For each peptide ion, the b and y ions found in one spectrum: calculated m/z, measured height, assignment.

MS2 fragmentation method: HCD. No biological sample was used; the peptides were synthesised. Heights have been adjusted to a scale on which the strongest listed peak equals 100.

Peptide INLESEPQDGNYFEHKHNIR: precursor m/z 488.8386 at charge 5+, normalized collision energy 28
175.119 / 11 y1
228.134 / 67 b2
268.824 / 2 y6^3+
270.156 / 11 y4^2+
288.203 / 5 y2
334.204 / 8 y5^2+
341.218 / 23 b3
360.861 / 7 y8^3+
402.246 / 16 y3
402.733 / 42 y6^2+
415.216 / 10 y9^3+
453.230 / 10 y10^3+
467.254 / 28 y7^2+
470.261 / 14 b4
472.237 / 13 y11^3+
510.580 / 18 y12^3+
539.305 / 60 y4
540.789 / 80 y8^2+
553.266 / 2 y13^3+
557.293 / 12 b5
585.617 / 100 y14^3+
622.320 / 34 y9^2+
667.400 / 23 y5
679.342 / 16 y10^2+
686.336 / 10 b6
707.852 / 31 y11^2+
765.366 / 49 y12^2+
804.459 / 11 y6
829.395 / 11 y13^2+
877.922 / 2 y14^2+
933.501 / 6 y7
1080.570 / 1 y8

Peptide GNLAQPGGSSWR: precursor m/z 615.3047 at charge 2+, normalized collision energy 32
172.072 / 25 b2
175.119 / 4 y1
285.156 / 30 b3
356.193 / 12 b4
361.198 / 1 y2
373.683 / 4 y7^2+
448.230 / 2 y3
484.251 / 4 b5
535.262 / 1 y4
592.284 / 2 y5
649.305 / 5 y6
746.358 / 100 y7
874.417 / 17 y8
945.454 / 12 y9
1058.538 / 1 y10

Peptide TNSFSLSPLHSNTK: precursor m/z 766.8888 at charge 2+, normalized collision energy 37
147.113 / 11 y1
216.098 / 100 b2
248.160 / 12 y2
303.130 / 52 b3
362.203 / 15 y3
398.719 / 6 y7^2+
442.235 / 5 y8^2+
449.235 / 49 y4
450.198 / 3 b4
537.230 / 3 b5
542.293 / 3 y10^2+
586.291 / 73 b11^2+
586.294 / 73 y5
650.314 / 10 b6
659.344 / 2 y12^2+
699.378 / 12 y6
737.346 / 7 b7
796.431 / 84 y7
883.463 / 51 y8
996.547 / 18 y9
1083.579 / 37 y10
1171.574 / 1 b11
1230.648 / 9 y11
1317.680 / 10 y12

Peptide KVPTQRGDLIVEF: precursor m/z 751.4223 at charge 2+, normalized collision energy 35
166.086 / 54 y1
228.171 / 41 b2
295.129 / 10 y2
394.197 / 6 y3
441.743 / 16 b8^2+
498.285 / 15 b9^2+
507.281 / 3 y4
554.827 / 17 b10^2+
604.362 / 6 b11^2+
882.479 / 33 b8
995.563 / 10 b9
1108.647 / 13 b10
1177.621 / 4 y10
1207.716 / 9 b11
1274.674 / 100 y11